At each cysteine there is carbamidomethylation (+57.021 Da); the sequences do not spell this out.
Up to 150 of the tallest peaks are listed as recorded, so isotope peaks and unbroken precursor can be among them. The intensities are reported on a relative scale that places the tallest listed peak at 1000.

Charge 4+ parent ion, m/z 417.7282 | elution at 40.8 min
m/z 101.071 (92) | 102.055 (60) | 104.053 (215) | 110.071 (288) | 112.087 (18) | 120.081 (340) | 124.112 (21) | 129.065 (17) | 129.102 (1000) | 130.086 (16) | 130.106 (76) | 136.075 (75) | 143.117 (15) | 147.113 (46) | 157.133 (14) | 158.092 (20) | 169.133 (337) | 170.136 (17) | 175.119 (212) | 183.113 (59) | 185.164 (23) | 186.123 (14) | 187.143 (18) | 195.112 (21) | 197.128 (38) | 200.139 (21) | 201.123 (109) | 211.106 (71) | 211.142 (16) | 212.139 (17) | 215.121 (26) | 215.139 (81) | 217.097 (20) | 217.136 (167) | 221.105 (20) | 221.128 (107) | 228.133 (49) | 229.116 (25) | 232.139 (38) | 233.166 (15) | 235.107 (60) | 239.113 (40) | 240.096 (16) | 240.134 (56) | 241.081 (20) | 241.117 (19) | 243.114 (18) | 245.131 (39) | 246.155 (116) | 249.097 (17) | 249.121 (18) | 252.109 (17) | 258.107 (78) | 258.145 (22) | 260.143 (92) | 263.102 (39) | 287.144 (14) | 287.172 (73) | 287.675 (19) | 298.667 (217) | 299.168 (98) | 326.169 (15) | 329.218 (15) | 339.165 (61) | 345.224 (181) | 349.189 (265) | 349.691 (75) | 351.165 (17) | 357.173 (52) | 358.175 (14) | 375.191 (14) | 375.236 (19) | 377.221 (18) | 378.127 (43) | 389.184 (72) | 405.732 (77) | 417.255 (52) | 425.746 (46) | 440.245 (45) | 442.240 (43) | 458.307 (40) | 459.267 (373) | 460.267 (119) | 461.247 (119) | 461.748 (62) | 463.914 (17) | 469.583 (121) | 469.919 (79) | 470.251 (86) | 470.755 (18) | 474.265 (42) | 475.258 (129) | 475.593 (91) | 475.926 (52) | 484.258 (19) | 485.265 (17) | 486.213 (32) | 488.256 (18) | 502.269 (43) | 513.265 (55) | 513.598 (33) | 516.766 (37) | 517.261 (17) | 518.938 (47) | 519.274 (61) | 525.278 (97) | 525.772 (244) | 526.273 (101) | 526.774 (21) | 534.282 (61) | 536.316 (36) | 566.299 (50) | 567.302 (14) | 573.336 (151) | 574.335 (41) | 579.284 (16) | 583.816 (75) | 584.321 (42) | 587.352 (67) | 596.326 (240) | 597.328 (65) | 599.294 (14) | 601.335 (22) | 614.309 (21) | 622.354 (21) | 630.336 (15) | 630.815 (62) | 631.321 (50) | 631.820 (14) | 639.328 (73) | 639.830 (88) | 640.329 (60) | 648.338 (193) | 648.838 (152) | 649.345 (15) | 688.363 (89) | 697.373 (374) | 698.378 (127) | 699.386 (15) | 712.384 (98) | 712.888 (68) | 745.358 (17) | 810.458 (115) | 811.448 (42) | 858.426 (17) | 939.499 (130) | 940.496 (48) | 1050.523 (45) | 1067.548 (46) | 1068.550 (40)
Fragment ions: 175.119 -> y1 +R, 246.155 -> y2 +A, 345.224 -> y3 +V, 459.267 -> y4 +N, 596.326 -> y5 +H, 298.667 -> y5++, 697.373 -> y6 +T, 349.189 -> y6++, 810.458 -> y7 +I, 405.732 -> y7++, 939.499 -> y8 +E, 470.251 -> y8++, 1067.548 -> y9 +Q, 534.282 -> y9++, 583.816 -> y10++ +V, 648.338 -> y11++ +E, 712.384 -> y12++ +K, 475.258 -> y12+++, 518.938 -> y13+++ +M, 245.131 -> b2 +LM, 502.269 -> b4 +KE, 601.335 -> b5 +V, 158.092 -> y1-NH3, 442.240 -> y4-NH3, 461.247 -> y8-H2O++, 1050.523 -> y9-NH3, 525.278 -> y9-H2O++, 525.772 -> y9-NH3++, 639.328 -> y11-H2O++, 639.830 -> y11-NH3++, 484.258 -> b4-H2O, 217.136 -> a2, 187.143 -> int. IT-CO, 197.128 -> int. IT-H2O, 200.139 -> int. VQ-CO, 201.123 -> int. EV-CO, 211.106 -> int. EV-H2O, 215.139 -> int. IT, 221.105 -> int. TH-H2O, 228.133 -> int. VQ, 229.116 -> int. EV, 239.113 -> int. TH, 240.096 -> int. QE-H2O, 240.134 -> int. KE-H2O, 252.109 -> int. HN, 258.107 -> int. QE, 258.145 -> int. KE, 260.143 -> int. MK, 339.165 -> int. EVQ-H2O, 357.173 -> int. EVQ, 389.184 -> int. MKE, 488.256 -> int. MKEV, 101.071 -> imm(Q), 102.055 -> imm(E), 104.053 -> imm(M), 110.071 -> imm(H), 112.087 -> imm(R-NH3), 299.168 -> y5++ 13C, 349.691 -> y6++ 13C, 358.175 -> int. EVQ 13C, 460.267 -> y4 13C, 461.748 -> y8-H2O++ 13C, 470.755 -> y8++ 13C, 475.593 -> y12+++ 13C, 475.926 -> y12+++ 13C2, 519.274 -> y13+++ 13C, 526.273 -> y9-NH3++ 13C, 526.774 -> y9-NH3++ 13C2, 584.321 -> y10++ 13C, 597.328 -> y5 13C, 640.329 -> y11-NH3++ 13C, 648.838 -> y11++ 13C, 649.345 -> y11++ 13C2, 698.378 -> y6 13C, 699.386 -> y6 13C2, 712.888 -> y12++ 13C, 940.496 -> y8 13C, 1068.550 -> y9 13C
Peptide: LMKEVQEITHNVAR
Est. probability: 0.99
Modifications: none
Formula: C71H122N22O22S
Calculated monoisotopic mass: 1666.8825 Da
Mass error: +0.7 ppm
Protein's organism: Homo sapiens

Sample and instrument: Sample source (organism): Homo sapiens. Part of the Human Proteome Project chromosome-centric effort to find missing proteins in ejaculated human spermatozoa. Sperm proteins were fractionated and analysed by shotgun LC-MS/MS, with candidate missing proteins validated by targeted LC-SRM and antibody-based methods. Sample details: material: ejaculated spermatozoa. Proteins were cut into peptides with trypsin. How were the ions fragmented? By HCD.